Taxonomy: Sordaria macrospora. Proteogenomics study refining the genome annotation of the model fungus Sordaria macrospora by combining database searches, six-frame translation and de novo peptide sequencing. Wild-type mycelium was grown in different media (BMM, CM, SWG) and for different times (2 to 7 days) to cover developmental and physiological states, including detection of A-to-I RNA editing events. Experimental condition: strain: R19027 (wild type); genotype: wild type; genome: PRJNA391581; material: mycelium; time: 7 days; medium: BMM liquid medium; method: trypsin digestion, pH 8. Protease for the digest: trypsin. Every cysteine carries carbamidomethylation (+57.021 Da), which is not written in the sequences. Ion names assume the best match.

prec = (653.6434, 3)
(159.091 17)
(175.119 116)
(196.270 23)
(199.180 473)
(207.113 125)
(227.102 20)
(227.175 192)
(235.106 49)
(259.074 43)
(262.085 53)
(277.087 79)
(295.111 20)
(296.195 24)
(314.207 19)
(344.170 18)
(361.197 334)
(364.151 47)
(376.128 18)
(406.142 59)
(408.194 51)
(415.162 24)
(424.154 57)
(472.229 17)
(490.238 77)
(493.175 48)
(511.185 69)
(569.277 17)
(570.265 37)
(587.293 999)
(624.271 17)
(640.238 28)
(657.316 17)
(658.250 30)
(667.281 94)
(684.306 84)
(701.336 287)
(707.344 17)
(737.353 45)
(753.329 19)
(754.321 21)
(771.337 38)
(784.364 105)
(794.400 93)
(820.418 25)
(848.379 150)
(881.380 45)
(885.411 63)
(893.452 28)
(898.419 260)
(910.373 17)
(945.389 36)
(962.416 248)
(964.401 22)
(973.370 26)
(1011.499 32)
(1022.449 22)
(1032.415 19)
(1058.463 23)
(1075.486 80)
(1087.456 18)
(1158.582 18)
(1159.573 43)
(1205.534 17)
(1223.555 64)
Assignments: 159.091 [immonium W]; 175.119 [y1]; 199.180 [a2]; 207.113 [int(SF-CO)]; 227.102 [int(PE)]; 227.175 [b2]; 235.106 [int(SF)]; 259.074 [int(EM(+15.99)-H2O)]; 262.085 [int(NM(+15.99))]; 277.087 [int(EM(+15.99))]; 295.111 [int(M(+15.99)F)]; 296.195 [b3-H2O]; 314.207 [b3]; 344.170 [y2-NH3]; 361.197 [y2]; 364.151 [int(SFE)]; 376.128 [int(NM(+15.99)N)]; 406.142 [int(FEM(+15.99)-H2O)]; 408.194 [int(M(+15.99)FL)]; 424.154 [int(FEM(+15.99))]; 472.229 [y3-H2O]; 490.238 [y3]; 511.185 [int(SFEM(+15.99))]; 569.277 [y4-H2O]; 570.265 [y4-NH3]; 587.293 [y4]; 684.306 [y5-NH3]; 701.336 [y5]; 737.353 [b6]; 820.418 [b7-CH4SO]; 848.379 [y6]; 898.419 [y7-CH4SO]; 945.389 [y7-NH3]; 962.416 [y7]; 1011.499 [y8-CH4SO]; 1058.463 [y8-NH3]; 1075.486 [y8]; 1205.534 [y9-NH3]
Hits:
1. LLSFEM(+15.99)FLNM(+15.99)NPEWR [confident, 99%]
Modified residues: oxidation on M6 and oxidation on M10; Theoretical neutral mass: 1957.9066 Da; Bonds covered: 11 of 14; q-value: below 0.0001; Protein match: Uncharacterized protein (SMACR_01474, A0A8S8ZUC3); Protein positions: 437-451; Protein's organism: Sordaria macrospora; Observed mass: 1957.908 Da; Stretches of unproven order: F4-M6